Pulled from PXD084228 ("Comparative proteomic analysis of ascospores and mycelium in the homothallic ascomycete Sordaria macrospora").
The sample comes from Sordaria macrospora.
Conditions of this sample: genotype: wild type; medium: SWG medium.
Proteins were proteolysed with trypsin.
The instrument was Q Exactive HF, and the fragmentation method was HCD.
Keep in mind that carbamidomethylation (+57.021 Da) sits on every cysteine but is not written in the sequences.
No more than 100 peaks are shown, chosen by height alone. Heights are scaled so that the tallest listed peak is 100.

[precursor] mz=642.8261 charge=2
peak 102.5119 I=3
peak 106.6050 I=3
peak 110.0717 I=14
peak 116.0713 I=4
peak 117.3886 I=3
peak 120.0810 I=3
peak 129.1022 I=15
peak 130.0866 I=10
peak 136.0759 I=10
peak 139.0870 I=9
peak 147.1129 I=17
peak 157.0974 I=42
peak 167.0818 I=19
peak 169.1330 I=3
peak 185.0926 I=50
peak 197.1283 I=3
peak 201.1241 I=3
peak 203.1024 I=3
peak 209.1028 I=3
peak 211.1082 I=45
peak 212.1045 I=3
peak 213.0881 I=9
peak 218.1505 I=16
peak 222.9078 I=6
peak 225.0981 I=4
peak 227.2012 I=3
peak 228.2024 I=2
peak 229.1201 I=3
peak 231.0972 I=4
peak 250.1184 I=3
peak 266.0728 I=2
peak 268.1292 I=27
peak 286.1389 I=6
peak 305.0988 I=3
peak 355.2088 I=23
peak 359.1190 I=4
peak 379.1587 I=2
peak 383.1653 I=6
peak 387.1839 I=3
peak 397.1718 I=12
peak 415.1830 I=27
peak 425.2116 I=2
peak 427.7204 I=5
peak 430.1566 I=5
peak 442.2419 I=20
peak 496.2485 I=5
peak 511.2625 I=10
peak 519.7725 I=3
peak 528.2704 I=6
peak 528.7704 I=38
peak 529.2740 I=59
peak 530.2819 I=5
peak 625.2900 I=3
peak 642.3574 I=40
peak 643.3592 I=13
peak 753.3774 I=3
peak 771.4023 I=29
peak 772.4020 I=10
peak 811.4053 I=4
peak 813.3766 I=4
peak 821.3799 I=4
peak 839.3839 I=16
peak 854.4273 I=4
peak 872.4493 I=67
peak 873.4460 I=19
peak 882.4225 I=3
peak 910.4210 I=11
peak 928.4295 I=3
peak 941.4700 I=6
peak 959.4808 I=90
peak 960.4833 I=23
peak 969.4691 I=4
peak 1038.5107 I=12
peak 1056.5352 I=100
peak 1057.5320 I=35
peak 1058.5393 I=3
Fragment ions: y10 1056.5352 | y9 959.4808 | y8 872.4493 | y5 529.2740 | int. PS 185.0926 | b2-H2O 211.1082 | int. PS-CO 157.0974 | y10^2 528.7704 | y10 isotope 1057.5320 | y7 771.4023 | int. PST-H2O 268.1292 | int. PSTE 415.1830 | y9 isotope 960.4833 | y3 355.2088 | y4 442.2419 | int. PS-H2O 167.0818 | y8 isotope 873.4460 | y1 147.1129 | y2 218.1505 | y1-H2O 129.1022 | imm H 110.0717 | y1-NH3 130.0866 | y7 isotope 772.4020 | y5-H2O 511.2625 | int. TE-H2O 213.0881 | int. PST 286.1389 | int. PSTEI 528.2704 | y9-H2O 941.4700 | int. SSHA 383.1653 | y8-H2O^2 427.7204 | y5 isotope 530.2819 | int. TE 231.0972 | int. SH 225.0981 | int. HA 209.1028 | b2 229.1201 | a2 201.1241 | b6-H2O 625.2900 | int. VP 197.1283 | int. VP-CO 169.1330 | y10 2nd isotope 1058.5393 | int. TE-CO 203.1024 | y4-NH3 425.2116
Peptide: [Acetyl]-SVPSTEISSHAK
Probability correct: 99%
Mods: acetylation on the N-terminus | Chemical formula: C54H89N15O21 | Monoisotopic mass: 1283.6357 Da | Precursor error: +1.5 ppm | Bonds covered: 9 of 11 | Source protein: L-lactate dehydrogenase (SMACR_01412, A0A8S8ZVU1) | Organism: Sordaria macrospora